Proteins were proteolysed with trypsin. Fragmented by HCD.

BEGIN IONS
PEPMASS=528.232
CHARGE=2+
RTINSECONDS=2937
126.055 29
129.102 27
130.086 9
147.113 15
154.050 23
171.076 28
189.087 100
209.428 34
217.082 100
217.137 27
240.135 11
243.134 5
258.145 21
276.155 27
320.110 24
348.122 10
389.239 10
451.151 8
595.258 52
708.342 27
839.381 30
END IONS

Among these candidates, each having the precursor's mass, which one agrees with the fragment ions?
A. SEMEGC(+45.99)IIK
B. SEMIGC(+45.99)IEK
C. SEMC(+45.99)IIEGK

Candidate B.

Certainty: 99%
Peaks accounted for: 147.113 (y1) | 276.155 (y2) | 389.239 (y3) | 595.258 (y5) | 708.342 (y6) | 839.381 (y7) | 217.082 (b2) | 348.122 (b3) | 129.102 (y1-H2O) | 130.086 (y1-NH3) | 258.145 (y2-H2O) | 189.087 (a2) | 243.134 (int IE) | 320.110 (int IGC(+45.99)) | 451.151 (int MIGC(+45.99))